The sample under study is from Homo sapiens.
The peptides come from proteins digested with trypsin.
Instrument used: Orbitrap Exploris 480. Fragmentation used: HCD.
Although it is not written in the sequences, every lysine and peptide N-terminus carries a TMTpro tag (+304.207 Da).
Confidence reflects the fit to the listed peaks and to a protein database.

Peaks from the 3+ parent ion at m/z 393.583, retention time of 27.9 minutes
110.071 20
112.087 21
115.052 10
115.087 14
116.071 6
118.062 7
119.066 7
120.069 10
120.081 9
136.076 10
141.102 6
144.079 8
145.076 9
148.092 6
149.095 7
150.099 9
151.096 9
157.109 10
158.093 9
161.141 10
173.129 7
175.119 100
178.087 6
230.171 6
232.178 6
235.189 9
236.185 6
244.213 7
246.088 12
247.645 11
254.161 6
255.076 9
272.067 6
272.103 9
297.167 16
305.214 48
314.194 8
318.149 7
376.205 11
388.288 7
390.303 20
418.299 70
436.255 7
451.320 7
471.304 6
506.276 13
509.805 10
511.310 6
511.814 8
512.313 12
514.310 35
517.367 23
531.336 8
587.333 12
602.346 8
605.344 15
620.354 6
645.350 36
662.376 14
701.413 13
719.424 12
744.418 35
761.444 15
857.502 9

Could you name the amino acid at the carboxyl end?
R, that is, arginine.

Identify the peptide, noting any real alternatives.
LVMSIRR - high, 95%

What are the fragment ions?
{"imm R-NH3": 112.09, "y1-H2O": 157.11, "y1-NH3": 158.09, "y1": 175.12, "tag ion": 305.21, "y2-NH3": 314.19, "int(VMS)": 318.15, "a1": 390.30, "b1": 418.30, "y4-NH3": 514.31, "b2": 517.37, "y4": 531.34, "y5-NH3": 645.35, "y5": 662.38, "y6-NH3": 744.42, "y6": 761.44}